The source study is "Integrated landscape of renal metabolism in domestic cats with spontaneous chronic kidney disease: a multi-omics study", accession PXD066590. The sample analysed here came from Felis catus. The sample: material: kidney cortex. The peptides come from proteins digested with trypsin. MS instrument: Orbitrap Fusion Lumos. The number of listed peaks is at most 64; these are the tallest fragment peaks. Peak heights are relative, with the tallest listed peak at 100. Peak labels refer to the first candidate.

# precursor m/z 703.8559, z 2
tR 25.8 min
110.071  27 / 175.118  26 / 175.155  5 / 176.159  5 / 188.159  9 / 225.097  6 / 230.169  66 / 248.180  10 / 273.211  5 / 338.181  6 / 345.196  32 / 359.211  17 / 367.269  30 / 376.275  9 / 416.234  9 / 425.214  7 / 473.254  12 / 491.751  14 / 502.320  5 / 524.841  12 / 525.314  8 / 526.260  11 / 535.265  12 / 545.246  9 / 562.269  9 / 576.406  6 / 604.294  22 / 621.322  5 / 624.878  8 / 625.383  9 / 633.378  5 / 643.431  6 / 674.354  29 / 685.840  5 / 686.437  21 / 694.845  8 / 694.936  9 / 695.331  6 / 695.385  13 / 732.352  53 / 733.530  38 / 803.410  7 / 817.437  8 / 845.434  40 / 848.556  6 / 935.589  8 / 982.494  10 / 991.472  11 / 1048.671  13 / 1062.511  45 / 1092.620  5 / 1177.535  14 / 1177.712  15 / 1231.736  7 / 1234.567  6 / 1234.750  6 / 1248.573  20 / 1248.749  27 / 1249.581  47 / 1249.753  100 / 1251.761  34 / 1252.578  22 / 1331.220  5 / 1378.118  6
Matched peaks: y1 175.118, y2 338.181, y3 425.214, y4 562.269, y6 803.410, y8 991.472, y9 1062.511, b1 345.196, b2 416.234, b3 473.254, b4 604.294, b5 732.352, b6 845.434, b7 982.494, b7^2+ 491.751, b8^2+ 535.265, y4-NH3 545.246, b8-H2O^2+ 526.260, a6 817.437, p-H2O^2+ 694.845, immonium H 110.071, whole tag 230.169
Proposed sequence: (tmt)-DAGMQLHSYR, 75%
Neutral mass: 1405.697 Da